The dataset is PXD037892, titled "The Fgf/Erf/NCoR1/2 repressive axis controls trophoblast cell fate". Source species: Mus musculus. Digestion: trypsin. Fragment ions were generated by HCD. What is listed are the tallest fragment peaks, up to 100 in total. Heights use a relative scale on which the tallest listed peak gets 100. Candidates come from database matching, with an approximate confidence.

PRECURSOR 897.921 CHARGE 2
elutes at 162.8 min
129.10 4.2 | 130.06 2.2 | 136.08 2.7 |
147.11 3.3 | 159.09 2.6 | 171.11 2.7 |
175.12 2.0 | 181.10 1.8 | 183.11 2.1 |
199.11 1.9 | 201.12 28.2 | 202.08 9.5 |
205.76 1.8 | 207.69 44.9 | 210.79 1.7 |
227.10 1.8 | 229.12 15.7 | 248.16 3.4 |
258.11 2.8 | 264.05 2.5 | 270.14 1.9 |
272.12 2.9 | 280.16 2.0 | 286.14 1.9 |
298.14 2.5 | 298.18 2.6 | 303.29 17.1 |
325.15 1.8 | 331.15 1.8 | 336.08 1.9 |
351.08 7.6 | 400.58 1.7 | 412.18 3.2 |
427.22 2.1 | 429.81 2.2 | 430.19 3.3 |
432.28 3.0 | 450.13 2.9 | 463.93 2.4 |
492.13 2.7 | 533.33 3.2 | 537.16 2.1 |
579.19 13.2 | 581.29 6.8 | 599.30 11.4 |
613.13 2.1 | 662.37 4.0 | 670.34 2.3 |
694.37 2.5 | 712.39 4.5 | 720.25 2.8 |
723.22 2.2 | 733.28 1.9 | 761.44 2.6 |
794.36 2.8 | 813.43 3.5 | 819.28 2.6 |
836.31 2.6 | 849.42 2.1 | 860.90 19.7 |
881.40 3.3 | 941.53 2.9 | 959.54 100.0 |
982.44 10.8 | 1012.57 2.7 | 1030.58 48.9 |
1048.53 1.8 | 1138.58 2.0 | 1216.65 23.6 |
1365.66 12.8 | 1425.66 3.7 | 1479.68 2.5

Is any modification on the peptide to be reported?
Yes. Modification entry: methylthio (MMTS) blocking on C5.

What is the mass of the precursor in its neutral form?
Take the m/z, subtract 1.00728, multiply what remains by 2, and you get 1793.827 Da.

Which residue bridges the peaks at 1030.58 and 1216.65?
The residue mass of tryptophan (W) is 186.08, which matches the gap of 186.07.

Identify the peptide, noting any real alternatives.
1. DISNC[+45.9877]WAPTVETAITK, probability 99%

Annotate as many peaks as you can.
147.11 is y1, 248.16 is y2, 432.28 is y4, 533.33 is y5, 662.37 is y6, 761.44 is y7, 959.54 is y9, 1030.58 is y10, 1216.65 is y11, 1365.66 is y12, 1479.68 is y13, 229.12 is b2, 430.19 is b4, 579.19 is b5, 836.31 is b7, 129.10 is y1-H2O, 941.53 is y9-H2O, 1012.57 is y10-H2O, 298.14 is b3-H2O, 412.18 is b4-H2O, 819.28 is b7-NH3, 201.12 is a2, 171.11 is PT-CO internal, 181.10 is PT-H2O internal, 199.11 is PT internal, 202.08 is SN internal, 264.05 is NC[+45.9877] internal, 270.14 is APT internal, 280.16 is PTV-H2O internal, 298.18 is PTV internal, 336.08 is C[+45.9877]W internal, 351.08 is SNC[+45.9877] internal, 427.22 is PTVE internal, 450.13 is NC[+45.9877]W internal, 537.16 is SNC[+45.9877]W internal, 599.30 is PTVETA internal, 159.09 is W immonium

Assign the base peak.
That peak, m/z 959.54, is y9: the last 9 residues (PTVETAITK), charge 1+.

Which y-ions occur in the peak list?
y1, y2, y4, y5, y6, y7, y9, y10, y11, y12 and y13.

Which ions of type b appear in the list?
b2, b4, b5 and b7.